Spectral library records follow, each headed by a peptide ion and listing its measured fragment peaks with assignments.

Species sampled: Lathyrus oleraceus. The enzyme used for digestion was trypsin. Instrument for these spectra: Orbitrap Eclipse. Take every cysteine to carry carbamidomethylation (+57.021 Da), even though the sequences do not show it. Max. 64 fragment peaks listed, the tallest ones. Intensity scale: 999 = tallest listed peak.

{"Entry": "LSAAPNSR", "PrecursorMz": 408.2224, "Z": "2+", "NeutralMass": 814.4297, "peaks": [
  {"peak_mz": 84.081, "height": 40},
  {"peak_mz": 86.096, "height": 910, "annotation": "imm(L/I)"},
  {"peak_mz": 112.087, "height": 10, "annotation": "imm(R-NH3)"},
  {"peak_mz": 115.086, "height": 41, "annotation": "AA-CO internal"},
  {"peak_mz": 125.107, "height": 80},
  {"peak_mz": 128.107, "height": 27},
  {"peak_mz": 129.102, "height": 41},
  {"peak_mz": 130.086, "height": 31},
  {"peak_mz": 131.081, "height": 81, "annotation": "SA-CO internal"},
  {"peak_mz": 138.091, "height": 11},
  {"peak_mz": 143.082, "height": 15, "annotation": "AA internal"},
  {"peak_mz": 147.113, "height": 31},
  {"peak_mz": 155.118, "height": 74},
  {"peak_mz": 158.092, "height": 15, "annotation": "y1-NH3"},
  {"peak_mz": 159.076, "height": 60, "annotation": "SA internal"},
  {"peak_mz": 173.128, "height": 341, "annotation": "a2"},
  {"peak_mz": 175.119, "height": 94, "annotation": "y1"},
  {"peak_mz": 183.113, "height": 256, "annotation": "b2-H2O"},
  {"peak_mz": 184.108, "height": 14, "annotation": "PN-CO internal"},
  {"peak_mz": 185.092, "height": 16},
  {"peak_mz": 201.123, "height": 183, "annotation": "b2"},
  {"peak_mz": 209.128, "height": 49},
  {"peak_mz": 212.103, "height": 84, "annotation": "PN internal"},
  {"peak_mz": 226.155, "height": 11},
  {"peak_mz": 228.614, "height": 13, "annotation": "y4-NH3^2+"},
  {"peak_mz": 230.114, "height": 41, "annotation": "SAA internal"},
  {"peak_mz": 237.127, "height": 226, "annotation": "y4^2+"},
  {"peak_mz": 245.125, "height": 17, "annotation": "y2-NH3"},
  {"peak_mz": 254.150, "height": 356, "annotation": "b3-H2O"},
  {"peak_mz": 262.151, "height": 35, "annotation": "y2"},
  {"peak_mz": 264.638, "height": 22},
  {"peak_mz": 272.161, "height": 36, "annotation": "b3"},
  {"peak_mz": 272.646, "height": 40, "annotation": "y5^2+"},
  {"peak_mz": 278.635, "height": 13},
  {"peak_mz": 299.135, "height": 44, "annotation": "PNS internal"},
  {"peak_mz": 315.203, "height": 26, "annotation": "a4"},
  {"peak_mz": 316.162, "height": 25},
  {"peak_mz": 342.141, "height": 11},
  {"peak_mz": 343.196, "height": 13, "annotation": "b4"},
  {"peak_mz": 359.167, "height": 54, "annotation": "y3-NH3"},
  {"peak_mz": 376.194, "height": 51, "annotation": "y3"},
  {"peak_mz": 396.187, "height": 15},
  {"peak_mz": 413.214, "height": 35},
  {"peak_mz": 419.204, "height": 23},
  {"peak_mz": 438.210, "height": 19},
  {"peak_mz": 439.193, "height": 42},
  {"peak_mz": 455.237, "height": 24, "annotation": "y4-H2O"},
  {"peak_mz": 456.220, "height": 263, "annotation": "y4-NH3"},
  {"peak_mz": 473.246, "height": 999, "annotation": "y4"},
  {"peak_mz": 500.337, "height": 15},
  {"peak_mz": 510.229, "height": 11},
  {"peak_mz": 526.273, "height": 12, "annotation": "y5-H2O"},
  {"peak_mz": 527.257, "height": 39, "annotation": "y5-NH3"},
  {"peak_mz": 544.283, "height": 389, "annotation": "y5"},
  {"peak_mz": 556.262, "height": 71},
  {"peak_mz": 597.310, "height": 16, "annotation": "y6-H2O"},
  {"peak_mz": 598.294, "height": 22, "annotation": "y6-NH3"},
  {"peak_mz": 615.320, "height": 979, "annotation": "y6"},
  {"peak_mz": 641.351, "height": 25},
  {"peak_mz": 669.344, "height": 15},
  {"peak_mz": 684.340, "height": 82, "annotation": "y7-H2O"},
  {"peak_mz": 685.325, "height": 18, "annotation": "y7-NH3"},
  {"peak_mz": 702.351, "height": 896, "annotation": "y7"},
  {"peak_mz": 712.336, "height": 75}
]}
How sure: almost certain, 99%

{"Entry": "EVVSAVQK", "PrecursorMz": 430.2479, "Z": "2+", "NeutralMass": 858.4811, "peaks": [
  {"peak_mz": 84.044, "height": 125, "annotation": "imm(E-H2O)"},
  {"peak_mz": 84.081, "height": 90, "annotation": "imm(K-NH3)"},
  {"peak_mz": 86.096, "height": 35},
  {"peak_mz": 101.071, "height": 52, "annotation": "imm(Q)"},
  {"peak_mz": 102.055, "height": 55, "annotation": "a1"},
  {"peak_mz": 117.102, "height": 18},
  {"peak_mz": 129.066, "height": 18},
  {"peak_mz": 129.102, "height": 133, "annotation": "y1-H2O"},
  {"peak_mz": 130.086, "height": 91, "annotation": "y1-NH3"},
  {"peak_mz": 131.081, "height": 47, "annotation": "SA-CO internal"},
  {"peak_mz": 138.091, "height": 45},
  {"peak_mz": 143.118, "height": 42, "annotation": "AV-CO internal"},
  {"peak_mz": 147.113, "height": 147, "annotation": "y1"},
  {"peak_mz": 155.118, "height": 27},
  {"peak_mz": 156.102, "height": 57},
  {"peak_mz": 159.076, "height": 45, "annotation": "SA internal"},
  {"peak_mz": 159.113, "height": 70, "annotation": "VS-CO internal"},
  {"peak_mz": 169.097, "height": 47, "annotation": "VS-H2O internal"},
  {"peak_mz": 171.113, "height": 29, "annotation": "AV internal"},
  {"peak_mz": 171.149, "height": 32},
  {"peak_mz": 183.113, "height": 641},
  {"peak_mz": 187.108, "height": 72, "annotation": "VS internal"},
  {"peak_mz": 195.113, "height": 17},
  {"peak_mz": 201.124, "height": 804, "annotation": "a2"},
  {"peak_mz": 211.108, "height": 126, "annotation": "b2-H2O"},
  {"peak_mz": 213.124, "height": 52},
  {"peak_mz": 228.135, "height": 147, "annotation": "VQ internal"},
  {"peak_mz": 229.119, "height": 118, "annotation": "b2"},
  {"peak_mz": 239.151, "height": 59},
  {"peak_mz": 240.135, "height": 253},
  {"peak_mz": 257.161, "height": 229, "annotation": "y2-H2O"},
  {"peak_mz": 258.145, "height": 503, "annotation": "y2-NH3"},
  {"peak_mz": 260.197, "height": 19},
  {"peak_mz": 275.172, "height": 344, "annotation": "y2"},
  {"peak_mz": 282.182, "height": 44},
  {"peak_mz": 299.172, "height": 36, "annotation": "AVQ internal"},
  {"peak_mz": 310.177, "height": 55, "annotation": "b3-H2O"},
  {"peak_mz": 316.193, "height": 27, "annotation": "y6^2+"},
  {"peak_mz": 317.219, "height": 21},
  {"peak_mz": 329.219, "height": 77},
  {"peak_mz": 339.204, "height": 38},
  {"peak_mz": 357.214, "height": 85, "annotation": "y3-NH3"},
  {"peak_mz": 358.210, "height": 12},
  {"peak_mz": 368.194, "height": 14},
  {"peak_mz": 369.178, "height": 13},
  {"peak_mz": 374.241, "height": 250, "annotation": "y3"},
  {"peak_mz": 379.199, "height": 88},
  {"peak_mz": 386.205, "height": 78, "annotation": "SAVQ internal"},
  {"peak_mz": 397.210, "height": 33, "annotation": "b4-H2O"},
  {"peak_mz": 428.252, "height": 21, "annotation": "y4-NH3"},
  {"peak_mz": 445.278, "height": 260, "annotation": "y4"},
  {"peak_mz": 450.236, "height": 39},
  {"peak_mz": 467.264, "height": 10},
  {"peak_mz": 468.246, "height": 18, "annotation": "b5-H2O"},
  {"peak_mz": 485.273, "height": 25},
  {"peak_mz": 514.300, "height": 32, "annotation": "y5-H2O"},
  {"peak_mz": 515.284, "height": 58, "annotation": "y5-NH3"},
  {"peak_mz": 532.310, "height": 999, "annotation": "y5"},
  {"peak_mz": 542.295, "height": 20},
  {"peak_mz": 613.368, "height": 26, "annotation": "y6-H2O"},
  {"peak_mz": 614.351, "height": 24, "annotation": "y6-NH3"},
  {"peak_mz": 631.379, "height": 512, "annotation": "y6"},
  {"peak_mz": 730.445, "height": 18, "annotation": "y7"}
]}
How sure: almost certain, 99%